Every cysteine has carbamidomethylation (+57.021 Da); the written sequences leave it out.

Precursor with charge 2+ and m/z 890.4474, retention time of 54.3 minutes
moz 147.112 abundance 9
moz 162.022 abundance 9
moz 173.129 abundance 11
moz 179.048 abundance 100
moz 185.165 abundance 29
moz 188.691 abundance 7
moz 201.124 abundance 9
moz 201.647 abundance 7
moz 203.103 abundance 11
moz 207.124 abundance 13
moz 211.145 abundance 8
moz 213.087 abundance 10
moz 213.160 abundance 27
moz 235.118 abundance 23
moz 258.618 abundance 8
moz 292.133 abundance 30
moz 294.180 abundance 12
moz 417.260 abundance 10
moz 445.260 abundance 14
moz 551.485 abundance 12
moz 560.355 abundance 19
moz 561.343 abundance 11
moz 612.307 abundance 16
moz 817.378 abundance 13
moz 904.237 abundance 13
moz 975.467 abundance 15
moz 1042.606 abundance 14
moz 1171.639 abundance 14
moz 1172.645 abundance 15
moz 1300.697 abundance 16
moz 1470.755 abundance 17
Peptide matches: {"IVLPHPLNASEETSIC": "90%"}
Mass error: -4.0 ppm
Backbone bonds with an ion: 7 of 15
Protein match: Ribosomal L1 domain-containing protein 1 (MMYC01_203794, A0A175W9W0)
Residues: 82-97
Protein's organism: Madurella mycetomatis
Termini: one end was not made by the enzyme
Order not shown by the fragments: I1-V2, L3-H5, P6-S10, T13-S14
Peak annotations:
  173.129 int SI-CO
  179.048 y(1)
  185.165 a(2)
  201.124 int SI
  207.124 int PH-CO
  211.145 int LP
  213.160 b(2)
  235.118 int PH
  292.133 y(2)
  445.260 int LPHP
  560.355 b(5)
  1042.606 b(10)
  1171.639 b(11)
  1172.645 b(11) 13C
  1300.697 b(12)
  1470.755 b(14)-H2O

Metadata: The sample was obtained from Madurella mycetomatis. Sample details: strain: MM55; material: mycelia; treatment: iron limitation; time: 7 days; medium: iron-deplete yeast nitrogen base with glucose and glutamine, pH 6.5; extract: SDS lysate, FASP tryptic digest. The protease here was trypsin. Spectra were acquired by HCD fragmentation; the instrument was Q Exactive.